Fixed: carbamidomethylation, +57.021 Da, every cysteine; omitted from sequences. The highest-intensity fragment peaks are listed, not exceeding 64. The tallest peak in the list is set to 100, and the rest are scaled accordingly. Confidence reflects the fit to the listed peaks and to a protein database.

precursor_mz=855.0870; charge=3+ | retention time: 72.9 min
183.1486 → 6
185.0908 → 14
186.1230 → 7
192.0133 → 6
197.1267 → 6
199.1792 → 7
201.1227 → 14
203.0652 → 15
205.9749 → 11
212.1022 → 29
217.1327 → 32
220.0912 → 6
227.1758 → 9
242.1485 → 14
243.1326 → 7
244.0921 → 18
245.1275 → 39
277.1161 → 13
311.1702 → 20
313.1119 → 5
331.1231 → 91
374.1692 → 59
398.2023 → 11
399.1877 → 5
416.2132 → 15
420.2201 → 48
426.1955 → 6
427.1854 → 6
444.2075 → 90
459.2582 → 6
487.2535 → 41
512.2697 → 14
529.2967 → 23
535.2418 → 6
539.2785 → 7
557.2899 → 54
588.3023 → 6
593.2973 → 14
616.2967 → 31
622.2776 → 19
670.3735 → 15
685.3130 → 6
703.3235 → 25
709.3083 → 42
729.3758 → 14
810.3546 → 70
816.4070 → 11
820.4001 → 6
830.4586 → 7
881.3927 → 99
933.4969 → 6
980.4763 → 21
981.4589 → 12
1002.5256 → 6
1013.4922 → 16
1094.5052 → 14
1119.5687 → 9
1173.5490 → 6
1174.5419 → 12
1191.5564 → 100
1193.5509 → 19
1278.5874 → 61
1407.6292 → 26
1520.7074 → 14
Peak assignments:
185.0908	SP internal
199.1792	LI-CO internal
203.0652	b2
212.1022	PN internal
217.1327	PF-CO internal
227.1758	LI internal
242.1485	QL internal
243.1326	EL internal
244.0921	DQ internal
245.1275	PF internal
277.1161	FE internal
311.1702	PNV internal
313.1119	b3-H2O
331.1231	b3
374.1692	PFE internal
398.2023	SPNV internal
416.2132	a4
420.2201	y4
426.1955	b4-H2O
427.1854	b4-NH3
444.2075	b4
487.2535	LPFE internal
529.2967	a5
535.2418	y5
539.2785	b5-H2O
557.2899	b5
616.2967	PFELE internal
622.2776	y6
670.3735	b6
703.3235	PFELES internal
709.3083	y7
810.3546	y8
881.3927	y9
1094.5052	y11
1173.5490	y12-H2O
1191.5564	y12
1278.5874	y13
1407.6292	y14
1520.7074	y15
Peptide: SDQLILPFELESPNVATSSDSGTR (prob. 99%)
Modifications: none
Theoretical neutral mass: 2562.2449 Da
Precursor error: -2.2 ppm
Backbone bonds with an ion: 16 of 23
Neutral mass: 2562.239 Da
Order not shown by the fragments: S1-D2, P7-E9, N14-V15, S21-R24

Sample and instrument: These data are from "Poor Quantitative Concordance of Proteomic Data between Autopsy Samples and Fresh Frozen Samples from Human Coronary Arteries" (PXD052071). Organism(s): Homo sapiens. Sample conditions: material: left anterior descending coronary artery, distal segment. Enzymatic digestion was performed using trypsin. How were the spectra acquired? On Q Exactive HF, using HCD.